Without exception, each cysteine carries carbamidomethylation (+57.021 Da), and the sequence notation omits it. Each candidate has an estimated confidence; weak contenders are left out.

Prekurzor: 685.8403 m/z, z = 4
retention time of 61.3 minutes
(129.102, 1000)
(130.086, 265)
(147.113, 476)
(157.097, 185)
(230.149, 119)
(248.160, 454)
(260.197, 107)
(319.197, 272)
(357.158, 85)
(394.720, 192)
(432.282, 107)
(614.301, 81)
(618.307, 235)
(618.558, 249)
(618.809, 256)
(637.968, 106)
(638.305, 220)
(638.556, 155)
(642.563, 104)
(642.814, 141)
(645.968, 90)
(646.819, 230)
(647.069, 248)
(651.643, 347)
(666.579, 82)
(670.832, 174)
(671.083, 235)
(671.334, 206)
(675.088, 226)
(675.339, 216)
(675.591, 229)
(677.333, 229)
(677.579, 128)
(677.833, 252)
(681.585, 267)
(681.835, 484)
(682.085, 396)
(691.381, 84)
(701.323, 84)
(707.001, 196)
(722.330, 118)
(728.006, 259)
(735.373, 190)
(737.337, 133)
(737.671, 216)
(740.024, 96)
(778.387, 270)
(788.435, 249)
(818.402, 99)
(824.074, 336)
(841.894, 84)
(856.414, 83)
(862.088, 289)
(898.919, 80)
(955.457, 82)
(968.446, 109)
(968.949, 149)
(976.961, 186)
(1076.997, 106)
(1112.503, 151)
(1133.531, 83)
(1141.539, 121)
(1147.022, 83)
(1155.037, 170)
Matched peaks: y1 147.113, y2 248.160, y3 319.197, y4 432.282, y6 691.381, y7 788.435, y7 2+ 394.720, y19 3+ 735.373, y20 3+ 778.387, y21 3+ 824.074, y21 4+ 618.307, y22 3+ 862.088, y22 4+ 646.819, b1 157.097, b16 2+ 976.961, b16 3+ 651.643, b18 3+ 737.337, b19 2+ 1155.037, y1-NH3 130.086, y2-H2O 230.149, b16-NH3 2+ 968.446, a1 129.102, prec-NH3 4+ 681.585, internal MPQ 357.158, y21 4+ isotope 618.558, y21 4+ 2nd isotope 618.809, y22 4+ isotope 647.069, prec-NH3 4+ isotope 681.835, prec-NH3 4+ 2nd isotope 682.085, b18 3+ isotope 737.671, b16-NH3 2+ isotope 968.949
Proposed sequence: (+43.01)-INHEGEVNRARYMPQNPCVIATK
ID confidence: moderate, 75%
Neutral mass: 2739.332 Da

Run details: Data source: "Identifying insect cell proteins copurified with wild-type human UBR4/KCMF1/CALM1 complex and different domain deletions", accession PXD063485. Source species: Trichoplusia ni. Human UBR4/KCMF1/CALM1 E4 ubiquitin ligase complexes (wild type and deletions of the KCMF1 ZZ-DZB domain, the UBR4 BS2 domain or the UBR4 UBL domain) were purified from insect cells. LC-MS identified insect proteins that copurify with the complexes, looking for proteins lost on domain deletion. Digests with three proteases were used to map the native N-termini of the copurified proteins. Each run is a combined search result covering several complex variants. The sample: strain: High Five cells; material: purified recombinant human UBR4/KCMF1/CALM1 complex with copurified insect proteins; extract: HisTrap affinity and size-exclusion purification. Digest: trypsin. These are HCD spectra acquired on Orbitrap Exploris 480.